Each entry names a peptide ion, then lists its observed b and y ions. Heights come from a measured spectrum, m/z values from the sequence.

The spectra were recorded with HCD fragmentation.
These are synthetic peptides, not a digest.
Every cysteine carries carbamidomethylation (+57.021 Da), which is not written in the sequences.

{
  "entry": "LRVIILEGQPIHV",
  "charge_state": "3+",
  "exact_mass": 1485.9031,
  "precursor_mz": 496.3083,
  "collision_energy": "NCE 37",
  "mz": [118.086,233.145,255.145,270.192,298.218,368.229,369.261,465.282,482.345,595.429,650.362,708.513,779.405,837.556,892.489,894.577,1022.636],
  "height": [10,80,1000,90,10,90,130,490,670,970,150,350,90,100,30,50,10],
  "ion": ["y1","y4^2","y2","b2","b5^2","y3","b3","y4","b4","b5","y6","b6","y7","b7","y8","b8","b9"]
}

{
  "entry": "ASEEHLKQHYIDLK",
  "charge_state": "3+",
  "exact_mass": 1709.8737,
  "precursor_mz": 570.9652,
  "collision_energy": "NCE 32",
  "mz": [147.113,159.076,260.197,288.119,375.224,394.719,417.162,462.233,488.308,522.795,530.762,554.221,579.338,612.294,647.867,651.371,667.305,668.836,712.388,726.349,776.910,782.891,788.430,795.400,820.426,916.489,923.458,1044.584,1060.517,1157.668],
  "height": [360,100,1000,30,60,30,20,10,80,40,140,110,60,200,140,120,100,90,100,870,130,60,70,40,180,30,20,40,20,20],
  "ion": ["y1","b2","y2","b3","y3","y6^2","b4","b8^2","y4","y8^2","b9^2","b5","y9^2","b10^2","y10^2","y5","b6","b11^2","y11^2","b12^2","y12^2","b13^2","y6","b7","y13^2","y7","b8","y8","b9","y9"]
}

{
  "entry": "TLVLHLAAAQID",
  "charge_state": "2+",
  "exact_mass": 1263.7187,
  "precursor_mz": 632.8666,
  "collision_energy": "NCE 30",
  "mz": [134.045,215.139,247.129,314.207,374.739,375.187,410.258,427.292,445.777,446.225,509.806,517.262,564.350,566.348,677.434,748.472,819.509,890.546,951.526,1018.604,1050.594],
  "height": [120,350,700,90,50,60,130,10,200,20,100,10,180,30,330,360,530,720,20,1000,40],
  "ion": ["y1","b2","y2","b3","b7^2","y3","b8^2","b4","b9^2","y4","b10^2","y5","b5","b11^2","b6","b7","b8","b9","y9","b10","y10"]
}